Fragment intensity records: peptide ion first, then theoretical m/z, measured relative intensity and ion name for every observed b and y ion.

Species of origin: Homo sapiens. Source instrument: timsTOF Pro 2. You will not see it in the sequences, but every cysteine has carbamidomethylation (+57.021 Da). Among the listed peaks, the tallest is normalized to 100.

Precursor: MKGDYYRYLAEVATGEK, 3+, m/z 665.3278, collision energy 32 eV
260.143	52	b2+
432.191	49	b4+
434.225	21	y4+
505.262	30	y5+
595.787	62	b9++
604.330	16	y6+
695.827	69	b11++
700.364	55	y12++
733.373	38	y7+
780.879	52	b13++
781.896	60	y13++
804.410	77	y8+
867.920	100	y15++
914.419	22	b7+
917.494	32	y9+
924.435	60	b16++
931.968	61	y16++
1077.482	45	b8+
1390.646	17	b11+
1489.714	48	b12+

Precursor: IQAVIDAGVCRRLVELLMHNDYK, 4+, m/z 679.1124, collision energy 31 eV
242.150	68	b2+
310.176	95	y2+
313.187	41	b3+
412.255	59	b4+
425.203	65	y3+
676.305	100	y5+
897.506	48	b16++
920.429	59	y7+
954.048	38	b17++
1201.128	43	y20++

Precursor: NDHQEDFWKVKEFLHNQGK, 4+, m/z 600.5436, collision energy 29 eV
348.693	57	y6++
367.136	57	b3+
422.227	78	y7++
446.236	53	y4+
486.749	100	y8++
583.295	56	y5+
600.330	85	y10++
650.291	80	b10++
664.378	71	y11++
696.379	53	y6+
739.264	50	b6+
757.417	68	y12++
886.333	35	b7+
888.465	82	y14++
908.936	57	b14++
972.490	97	y8+
1072.412	31	b8+
1200.507	27	b9+

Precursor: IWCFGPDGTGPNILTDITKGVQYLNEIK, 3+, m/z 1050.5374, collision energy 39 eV
300.171	57	b2+
460.201	40	b3+
607.270	77	b4+
664.291	80	b5+
876.371	50	b7+
907.488	8	y7+
933.392	20	b8+
981.549	65	y17++
1006.557	100	y8+
1030.075	75	y18++
1034.440	64	b9+
1044.017	100	b19++
1058.586	86	y19++
1072.528	58	b20++
1109.110	65	y20++
1122.062	54	b21++
1243.661	45	y23++
1267.623	74	b23++
1272.171	60	y24++
1292.721	55	y11+
1345.705	82	y25++
1520.832	24	y13+

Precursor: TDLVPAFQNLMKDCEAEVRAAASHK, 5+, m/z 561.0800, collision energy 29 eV
330.166	86	b3+
429.234	65	b4+
520.286	100	y10++
526.287	30	b5+
597.324	75	b6+
722.336	92	y13++
786.383	97	y14++
851.904	52	y15++
965.467	75	y17++

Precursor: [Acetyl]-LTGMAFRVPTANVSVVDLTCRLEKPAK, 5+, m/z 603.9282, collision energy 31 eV
314.171	23	b3+
315.203	30	y3+
443.298	18	y4+
501.282	20	y8++
516.249	18	b5+
551.805	23	y9++
558.797	10	b10++
572.340	10	y5+
594.316	15	b11++
608.348	51	y10++
651.337	25	b12++
665.861	36	y11++
685.424	20	y6+
700.871	20	b13++
715.395	57	y12++
744.387	14	b14++
764.929	100	y13++
808.445	58	y14++
841.525	2	y7+
857.980	21	y15++
915.001	21	y16++
957.511	20	b18++
1001.044	2	y18++
1001.556	8	y8+
1049.570	9	y19++
1102.604	15	y9+
1116.587	17	b10+
1187.624	12	b11+
1215.688	6	y10+
1301.667	12	b12+
1330.715	2	y11+
1528.852	3	y13+

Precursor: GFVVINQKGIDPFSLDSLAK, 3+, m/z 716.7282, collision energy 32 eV
304.166	58	b3+
403.234	32	b4+
418.266	19	y4+
440.742	27	y8++
489.269	75	y9++
516.318	22	b5+
533.293	18	y5+
546.782	21	y10++
586.327	37	b11++
630.361	24	b6+
634.854	46	b12++
646.377	5	y6+
695.882	42	y13++
708.388	26	b13++
733.409	23	y7+
758.420	29	b7+
759.912	32	y14++
816.933	22	y15++
865.959	32	b16++
873.475	100	y16++
880.477	24	y8+
886.515	19	b8+
923.009	34	y17++
943.536	11	b9+
972.544	17	y18++
977.530	25	y9+
1056.620	12	b10+
1092.557	16	y10+
1171.647	24	b11+
1205.641	20	y11+
1262.663	23	y12+

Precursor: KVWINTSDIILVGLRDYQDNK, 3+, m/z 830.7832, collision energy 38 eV
376.183	40	y3+
527.334	18	b4+
585.830	38	b10++
773.933	22	y13++
831.446	100	y14++
944.484	21	b8+
982.508	13	y17++
1039.050	29	y18++
1108.538	19	y9+
1115.597	34	b19++
1132.089	12	y19++
1172.618	14	b20++
1181.624	15	y20++
1207.607	25	y10+